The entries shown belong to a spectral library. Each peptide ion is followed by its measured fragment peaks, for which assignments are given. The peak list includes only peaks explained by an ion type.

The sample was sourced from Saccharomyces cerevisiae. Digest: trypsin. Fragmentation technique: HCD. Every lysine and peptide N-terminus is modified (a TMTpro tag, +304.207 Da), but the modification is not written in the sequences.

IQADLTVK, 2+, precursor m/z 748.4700
305.214 | 40 (tag ion)
390.303 | 35 (a1+)
418.298 | 69 (b1+)
451.320 | 100 (y1+)
546.357 | 21 (b2+)
550.388 | 18 (y2+)
617.393 | 16 (b3+)
651.435 | 16 (y3+)
732.420 | 49 (b4+)
764.520 | 23 (y4+)
Match confidence: 0.99

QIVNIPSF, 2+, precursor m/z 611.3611
120.081 | 4 (F immonium)
157.097 | 15 (internal PS-CO)
166.086 | 4 (y1+)
167.081 | 3 (internal PS-H2O)
185.092 | 30 (internal PS)
214.118 | 4 (internal VN)
235.107 | 1 (y2-H2O+)
253.118 | 20 (y2+)
305.214 | 4 (tag ion)
332.160 | 3 (y3-H2O+)
350.171 | 42 (y3+)
405.278 | 3 (a1+)
433.273 | 38 (b1+)
518.361 | 8 (a2+)
546.356 | 45 (b2+)
617.430 | 4 (a3+)
645.424 | 36 (b3+)
731.472 | 13 (a4+)
759.467 | 100 (b4+)
844.555 | 11 (a5+)
855.526 | 2 (b5-NH3+)
872.550 | 21 (b5+)
Match confidence: 0.99

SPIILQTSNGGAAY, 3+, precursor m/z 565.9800
136.076 | 38 (Y immonium)
182.081 | 58 (y1+)
242.150 | 7 (internal LQ)
253.118 | 17 (y2+)
300.130 | 3 (internal NGGA)
305.214 | 5 (tag ion)
392.247 | 31 (b1+)
574.389 | 16 (a3+)
602.384 | 93 (b3+)
687.472 | 9 (a4+)
715.467 | 100 (b4+)
828.551 | 42 (b5+)
956.609 | 14 (b6+)
1057.656 | 4 (b7+)
Match confidence: 0.99